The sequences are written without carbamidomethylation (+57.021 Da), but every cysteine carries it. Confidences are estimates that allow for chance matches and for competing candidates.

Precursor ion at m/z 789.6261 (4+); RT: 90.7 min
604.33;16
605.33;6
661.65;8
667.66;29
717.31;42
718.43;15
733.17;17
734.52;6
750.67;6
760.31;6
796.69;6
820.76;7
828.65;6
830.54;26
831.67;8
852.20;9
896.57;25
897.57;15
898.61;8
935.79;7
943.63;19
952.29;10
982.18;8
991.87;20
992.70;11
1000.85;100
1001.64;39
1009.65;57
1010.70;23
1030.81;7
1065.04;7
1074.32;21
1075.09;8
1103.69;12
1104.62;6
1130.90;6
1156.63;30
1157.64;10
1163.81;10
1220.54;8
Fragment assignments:
y17²⁺ 1000.85
b8 1009.65
y6 717.31
b9 1156.63
y7 830.54
b7 896.57
b8 M+1 1010.70
y18²⁺ 1074.32
y8 943.63
y5 604.33
b7 M+1 897.57
y6 M+1 718.43
b9 M+1 1157.64
y16²⁺ 952.29
b19²⁺ 1163.81
y14²⁺ 852.20
b20²⁺ 1220.54
y7 M+1 831.67
y9 1030.81
y18-H2O²⁺ 1065.04
y19²⁺ 1130.90
y5 M+1 605.33
Candidates, best first:
1) NVDKEFYLFPTVFDENESLLLDDNIK and a potassium ion in place of a proton (+37.956 Da), position not fixed by the fragments (0.40)

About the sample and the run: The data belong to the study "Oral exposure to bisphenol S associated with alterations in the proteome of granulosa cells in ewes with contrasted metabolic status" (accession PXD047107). The analysed material came from Ovis aries. Recorded for this sample: strain: Ile-de-France; material: granulosa cells from preovulatory follicles; fraction: gel band 1. Proteins were subjected to digestion with trypsin. The instrument used was LTQ Orbitrap Velos. Fragments were measured at unit resolution, so match them within 0.5 m/z.